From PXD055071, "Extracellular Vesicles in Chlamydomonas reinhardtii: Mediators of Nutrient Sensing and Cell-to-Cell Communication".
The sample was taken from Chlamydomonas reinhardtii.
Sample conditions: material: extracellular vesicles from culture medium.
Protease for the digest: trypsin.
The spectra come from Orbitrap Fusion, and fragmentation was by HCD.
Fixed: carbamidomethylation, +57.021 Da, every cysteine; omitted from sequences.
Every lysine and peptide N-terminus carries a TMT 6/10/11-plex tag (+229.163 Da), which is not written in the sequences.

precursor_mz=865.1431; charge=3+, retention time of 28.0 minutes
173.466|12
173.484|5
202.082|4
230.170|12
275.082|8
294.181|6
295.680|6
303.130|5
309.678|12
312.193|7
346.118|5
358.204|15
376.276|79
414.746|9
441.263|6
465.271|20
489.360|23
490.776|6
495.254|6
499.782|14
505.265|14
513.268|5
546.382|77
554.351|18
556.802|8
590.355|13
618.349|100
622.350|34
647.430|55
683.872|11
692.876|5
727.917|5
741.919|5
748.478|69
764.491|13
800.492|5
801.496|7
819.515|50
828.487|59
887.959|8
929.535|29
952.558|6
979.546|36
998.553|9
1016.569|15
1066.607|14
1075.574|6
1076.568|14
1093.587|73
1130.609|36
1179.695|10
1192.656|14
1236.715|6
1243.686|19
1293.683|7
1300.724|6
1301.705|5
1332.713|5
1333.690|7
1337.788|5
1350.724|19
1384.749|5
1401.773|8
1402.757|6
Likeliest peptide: M[Oxidation]QLPLTSNLGTVNCATTGIK, very strong, 99%
Error: +2.1 ppm | Share of listed intensity explained: 82% | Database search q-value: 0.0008 | Precursor neutral mass: 2592.407 Da
Ions assigned:
202.082  SN internal
230.170  tag ion
275.082  NC internal
294.181  PLT-H2O internal
303.130  TSN internal
312.193  PLT internal
346.118  NCA internal
376.276  y1+
441.263  b2-CH4SO+
489.360  y2+
505.265  b2+
513.268  PLTSN internal
546.382  y3+
554.351  b3-CH4SO+
590.355  a3+
618.349  b3+
647.430  y4+
748.478  y5+
764.491  b5-CH4SO+
800.492  a5+
801.496  y6-H2O+
819.515  y6+
828.487  b5+
929.535  b6+
979.546  y7+
998.553  b7-H2O+
1016.569  b7+
1066.607  b8-CH4SO+
1075.574  y8-H2O+
1076.568  y8-NH3+
1093.587  y8+
1130.609  b8+
1179.695  b9-CH4SO+
1192.656  y9+
1236.715  b10-CH4SO+
1243.686  b9+
1300.724  b10+
1332.713  y11-H2O+
1333.690  y11-NH3+
1350.724  y11+
1401.773  b11+